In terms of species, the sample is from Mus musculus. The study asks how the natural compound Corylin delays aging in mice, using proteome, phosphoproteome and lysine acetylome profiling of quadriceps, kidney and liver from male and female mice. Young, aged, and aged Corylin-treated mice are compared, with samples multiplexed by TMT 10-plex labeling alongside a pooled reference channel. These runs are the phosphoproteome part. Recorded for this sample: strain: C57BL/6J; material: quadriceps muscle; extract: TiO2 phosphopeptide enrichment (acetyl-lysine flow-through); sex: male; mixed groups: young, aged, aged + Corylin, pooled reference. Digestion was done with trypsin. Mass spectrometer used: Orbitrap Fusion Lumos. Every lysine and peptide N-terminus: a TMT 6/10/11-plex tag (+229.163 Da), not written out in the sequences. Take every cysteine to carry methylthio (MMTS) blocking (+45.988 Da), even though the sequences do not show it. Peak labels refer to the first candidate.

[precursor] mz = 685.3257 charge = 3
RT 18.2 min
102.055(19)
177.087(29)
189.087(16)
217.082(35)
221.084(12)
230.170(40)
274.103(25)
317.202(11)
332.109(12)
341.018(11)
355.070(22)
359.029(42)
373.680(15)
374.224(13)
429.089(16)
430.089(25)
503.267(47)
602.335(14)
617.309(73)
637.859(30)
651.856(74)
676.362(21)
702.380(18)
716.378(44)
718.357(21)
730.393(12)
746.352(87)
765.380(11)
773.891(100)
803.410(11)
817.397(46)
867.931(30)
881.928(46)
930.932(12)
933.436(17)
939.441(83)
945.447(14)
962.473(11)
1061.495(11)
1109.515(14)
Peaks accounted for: 102.055 = imm E; 177.087 = y2; 189.087 = int SE-CO; 217.082 = int SE; 230.170 = tag ion; 274.103 = y3-H2O; 317.202 = b1; 332.109 = int EDS; 374.224 = b2; 503.267 = b3; 602.335 = int KED; 617.309 = b4; 651.856 = b8(2+); 716.378 = b9(2+); 718.357 = a5; 730.393 = int QKED; 746.352 = b5; 765.380 = b10-NH3(2+); 773.891 = b10(2+); 881.928 = b12(2+); 930.932 = b13-NH3(2+); 939.441 = b13(2+); 945.447 = b7; 1109.515 = y8
Putative IDs:
#1 SGENEAQKEDSEDTG (0.99)
Mods: only the fixed ones | Elemental formula: C76[13C]8H134N20[15N]2O37 | Precursor mass error: +3.1 ppm | Cleavages seen: 11 of 14 | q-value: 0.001 | Source protein: SH3 domain-binding glutamic acid-rich protein (Sh3bgr, Q9WUZ7) | Species: Mus musculus | Measured neutral mass: 2052.955 Da | Cleavage: one end was not made by the enzyme